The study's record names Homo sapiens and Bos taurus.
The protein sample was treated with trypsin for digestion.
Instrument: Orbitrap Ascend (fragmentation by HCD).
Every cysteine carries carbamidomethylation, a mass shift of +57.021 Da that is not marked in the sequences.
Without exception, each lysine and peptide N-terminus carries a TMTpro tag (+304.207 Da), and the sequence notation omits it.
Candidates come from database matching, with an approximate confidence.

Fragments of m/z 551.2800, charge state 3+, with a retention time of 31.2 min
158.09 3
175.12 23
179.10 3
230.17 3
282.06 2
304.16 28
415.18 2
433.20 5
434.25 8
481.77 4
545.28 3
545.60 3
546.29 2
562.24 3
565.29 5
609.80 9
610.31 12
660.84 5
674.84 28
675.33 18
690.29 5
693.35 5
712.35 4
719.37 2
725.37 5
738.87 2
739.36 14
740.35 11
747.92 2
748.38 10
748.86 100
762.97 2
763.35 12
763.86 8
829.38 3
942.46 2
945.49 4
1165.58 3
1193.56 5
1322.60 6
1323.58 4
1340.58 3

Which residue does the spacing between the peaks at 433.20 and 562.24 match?
gap=129.04; residue=glutamate (E); residue mass=129.04

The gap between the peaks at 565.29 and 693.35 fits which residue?
For a gap of 128.06, the match is glutamine (Q), with residue mass 128.06.

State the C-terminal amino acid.
Arginine [R].

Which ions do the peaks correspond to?
mz,ion
175.12,y_1
304.16,y_2
433.20,y_3
562.24,y_4
690.29,y_5
609.80,y_9++
434.25,b_1
565.29,b_2
693.35,b_3
481.77,b_5++
610.31,b_7++
674.84,b_8++
739.36,b_9++
158.09,y_1-NH3
415.18,y_3-H2O
829.38,y_6-NH3
942.46,y_7-NH3
675.33,b_3-H2O
945.49,b_5-NH3
545.28,prec-H2O+++
545.60,prec-NH3+++

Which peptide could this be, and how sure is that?
EMQLRQEEER
Probability correct: 99%

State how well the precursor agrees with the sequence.
That is an error of -8.4 ppm, since the calculated m/z is 551.2846.

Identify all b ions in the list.
b1, b2, b3, b5, b7, b8 and b9.

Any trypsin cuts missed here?
1 altogether: after R5.

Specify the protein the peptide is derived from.
Splicing factor, proline- and glutamine-rich (SFPQ, P23246, Homo sapiens), residues 562 to 571; number of other genes with the same peptide: 1.